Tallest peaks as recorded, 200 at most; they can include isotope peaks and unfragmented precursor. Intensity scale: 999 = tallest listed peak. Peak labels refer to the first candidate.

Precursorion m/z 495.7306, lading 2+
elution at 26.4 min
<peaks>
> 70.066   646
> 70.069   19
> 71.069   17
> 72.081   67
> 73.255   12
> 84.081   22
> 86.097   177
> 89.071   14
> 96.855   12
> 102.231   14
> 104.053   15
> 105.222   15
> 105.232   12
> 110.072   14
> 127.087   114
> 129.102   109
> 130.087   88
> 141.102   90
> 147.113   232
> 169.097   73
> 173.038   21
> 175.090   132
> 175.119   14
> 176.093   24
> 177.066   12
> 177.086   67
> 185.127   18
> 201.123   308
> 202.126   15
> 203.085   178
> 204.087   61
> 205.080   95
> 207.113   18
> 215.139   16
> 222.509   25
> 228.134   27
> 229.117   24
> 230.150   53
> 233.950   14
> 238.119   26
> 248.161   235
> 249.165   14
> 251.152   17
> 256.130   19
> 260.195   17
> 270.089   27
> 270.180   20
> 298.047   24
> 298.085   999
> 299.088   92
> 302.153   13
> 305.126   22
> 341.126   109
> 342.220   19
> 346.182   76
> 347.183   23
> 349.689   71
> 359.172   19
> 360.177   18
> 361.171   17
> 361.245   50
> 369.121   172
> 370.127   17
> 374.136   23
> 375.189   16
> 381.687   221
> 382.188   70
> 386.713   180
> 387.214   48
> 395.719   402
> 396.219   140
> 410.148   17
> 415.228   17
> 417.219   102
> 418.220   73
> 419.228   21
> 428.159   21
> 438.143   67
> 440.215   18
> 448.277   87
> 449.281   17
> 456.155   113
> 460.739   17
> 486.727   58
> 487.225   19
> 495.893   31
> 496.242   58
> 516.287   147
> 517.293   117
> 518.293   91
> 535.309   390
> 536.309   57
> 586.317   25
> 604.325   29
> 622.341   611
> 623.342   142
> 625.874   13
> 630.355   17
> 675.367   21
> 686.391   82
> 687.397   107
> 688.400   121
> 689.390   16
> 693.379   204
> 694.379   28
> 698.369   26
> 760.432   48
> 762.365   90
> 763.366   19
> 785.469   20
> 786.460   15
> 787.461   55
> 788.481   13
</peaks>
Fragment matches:
mz,ion
147.113,y1
248.161,y2
361.245,y3
448.277,y4
535.309,y5
622.341,y6
693.379,y7
395.719,y8 2+
298.085,b3
369.121,b4
456.155,b5
129.102,y1-H2O
130.087,y1-NH3
230.150,y2-H2O
604.325,y6-H2O
675.367,y7-H2O
386.713,y8-H2O 2+
415.228,y9-H2O 2+
438.143,b5-H2O
173.038,a2
270.089,a3
341.126,a4
428.159,a5
486.727,precursor-H2O 2+
141.102,int. PA-CO
169.097,int. PA
201.123,int. SL
215.139,int. LT
238.119,int. PAS-H2O
256.130,int. PAS
375.189,int. SSSL
70.066,imm P
84.081,imm K-NH3
86.097,imm L/I
71.069,imm P M+1
202.126,int. SL M+1
249.165,y2 M+1
299.088,b3 M+1
370.127,b4 M+1
387.214,y8-H2O 2+ M+1
396.219,y8 2+ M+1
449.281,y4 M+1
487.225,precursor-H2O 2+ M+1
536.309,y5 M+1
623.342,y6 M+1
694.379,y7 M+1
Possible peptides:
- C[Pyro-carbamidomethyl]GPASSSLTK, 75%
Measured neutral mass: 989.447 Da

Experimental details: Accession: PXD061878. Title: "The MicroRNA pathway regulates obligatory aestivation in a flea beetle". Material from Psylliodes chrysocephalus was analysed. Sample conditions: material: whole body, adult females (pool of 4). Digestion: trypsin. Instrument and fragmentation method: Q Exactive, HCD.